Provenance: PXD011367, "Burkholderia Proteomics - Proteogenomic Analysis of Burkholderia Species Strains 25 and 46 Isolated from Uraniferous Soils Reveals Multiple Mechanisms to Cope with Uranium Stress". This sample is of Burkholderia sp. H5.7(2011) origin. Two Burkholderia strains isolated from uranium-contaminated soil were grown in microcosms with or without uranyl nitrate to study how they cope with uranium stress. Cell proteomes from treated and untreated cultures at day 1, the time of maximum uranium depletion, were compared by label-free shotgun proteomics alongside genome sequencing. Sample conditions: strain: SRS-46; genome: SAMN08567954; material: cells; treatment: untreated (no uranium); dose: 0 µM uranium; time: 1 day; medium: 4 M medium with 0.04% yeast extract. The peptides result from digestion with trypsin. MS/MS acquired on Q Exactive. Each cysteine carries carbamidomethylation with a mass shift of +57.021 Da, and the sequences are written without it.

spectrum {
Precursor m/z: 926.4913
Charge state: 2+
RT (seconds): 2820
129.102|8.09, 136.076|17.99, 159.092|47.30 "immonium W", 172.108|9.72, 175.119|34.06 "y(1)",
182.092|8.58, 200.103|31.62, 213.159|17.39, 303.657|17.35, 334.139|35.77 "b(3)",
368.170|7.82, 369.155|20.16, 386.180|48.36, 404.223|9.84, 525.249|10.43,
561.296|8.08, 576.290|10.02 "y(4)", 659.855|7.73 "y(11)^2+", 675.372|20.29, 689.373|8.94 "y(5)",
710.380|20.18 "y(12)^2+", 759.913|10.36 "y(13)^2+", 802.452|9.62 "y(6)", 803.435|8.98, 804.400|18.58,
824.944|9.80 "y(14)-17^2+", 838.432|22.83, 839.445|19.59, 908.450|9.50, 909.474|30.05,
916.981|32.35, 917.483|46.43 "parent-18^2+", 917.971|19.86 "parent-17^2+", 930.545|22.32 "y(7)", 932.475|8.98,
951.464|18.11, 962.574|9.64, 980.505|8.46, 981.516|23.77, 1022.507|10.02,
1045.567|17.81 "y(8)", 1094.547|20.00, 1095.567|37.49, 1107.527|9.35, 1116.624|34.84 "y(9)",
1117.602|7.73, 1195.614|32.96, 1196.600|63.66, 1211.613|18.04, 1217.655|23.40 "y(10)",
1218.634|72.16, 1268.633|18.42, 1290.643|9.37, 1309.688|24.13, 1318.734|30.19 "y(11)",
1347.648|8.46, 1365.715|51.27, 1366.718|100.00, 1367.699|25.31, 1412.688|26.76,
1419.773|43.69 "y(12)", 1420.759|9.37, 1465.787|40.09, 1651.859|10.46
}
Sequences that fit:
#1 EGFVTTTADKLINWTR | high, 99%
PTMs: none; Chemical formula: C83H130N22O26; Error: +8.3 ppm; Backbone bonds with an ion: 11 of 15; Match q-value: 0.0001; Neutral mass: 1850.968 Da; Residues whose order the peaks leave open: E1-F3, N13-T15